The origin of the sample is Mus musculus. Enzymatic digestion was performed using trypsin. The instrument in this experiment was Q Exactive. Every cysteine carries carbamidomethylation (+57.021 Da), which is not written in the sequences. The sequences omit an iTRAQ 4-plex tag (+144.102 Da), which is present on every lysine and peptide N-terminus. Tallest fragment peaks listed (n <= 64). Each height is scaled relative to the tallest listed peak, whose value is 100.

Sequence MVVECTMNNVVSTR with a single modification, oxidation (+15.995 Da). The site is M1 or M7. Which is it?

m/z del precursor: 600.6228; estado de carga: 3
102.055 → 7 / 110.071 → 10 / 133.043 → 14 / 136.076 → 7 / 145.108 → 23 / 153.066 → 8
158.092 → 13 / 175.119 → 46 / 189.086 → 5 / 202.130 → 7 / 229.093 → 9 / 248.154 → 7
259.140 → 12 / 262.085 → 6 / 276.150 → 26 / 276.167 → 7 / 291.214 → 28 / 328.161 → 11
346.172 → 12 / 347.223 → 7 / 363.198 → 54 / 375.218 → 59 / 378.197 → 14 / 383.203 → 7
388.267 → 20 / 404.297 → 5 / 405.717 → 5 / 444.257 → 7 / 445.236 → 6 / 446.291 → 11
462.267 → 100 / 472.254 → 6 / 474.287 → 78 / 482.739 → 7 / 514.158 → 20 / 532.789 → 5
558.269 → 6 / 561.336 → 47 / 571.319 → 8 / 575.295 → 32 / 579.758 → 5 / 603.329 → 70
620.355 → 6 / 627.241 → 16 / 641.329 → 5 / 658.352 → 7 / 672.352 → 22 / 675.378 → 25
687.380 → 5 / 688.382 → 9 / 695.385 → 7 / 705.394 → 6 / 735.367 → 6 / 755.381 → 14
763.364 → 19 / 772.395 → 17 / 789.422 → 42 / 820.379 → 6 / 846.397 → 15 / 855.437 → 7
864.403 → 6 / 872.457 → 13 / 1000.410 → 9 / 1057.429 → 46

The site that agrees with b2 at 375.218, b3 at 474.287 and b4 at 603.329 is M7 and not M1. The modification is located at M7, i.e. MVVECTM[+15.9949]NNVVSTR.

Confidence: 0.99
What each peak is: 462.267 [y4], 474.287 [b3], 603.329 [b4], 375.218 [b2], 363.198 [y3], 561.336 [y5], 175.119 [y1], 789.422 [y7], 276.150 [b1], 675.378 [y6], 145.108 [intact tag], 763.364 [b5], 772.395 [y7-17], 846.397 [b6-18], 133.043 [imm. C(cam)], 158.092 [y1-17], 872.457 [y8-64], 259.140 [y2-17], 346.172 [y3-17], 446.291 [a3], 328.161 [internal NNV], 229.093 [internal NN], 276.167 [y2], 347.223 [a2], 102.055 [imm. E], 248.154 [a1], 658.352 [y6-17], 444.257 [y4-18], 864.403 [b6], 262.085 [internal CT], 445.236 [y4-17], 735.367 [a5], 189.086 [internal ST]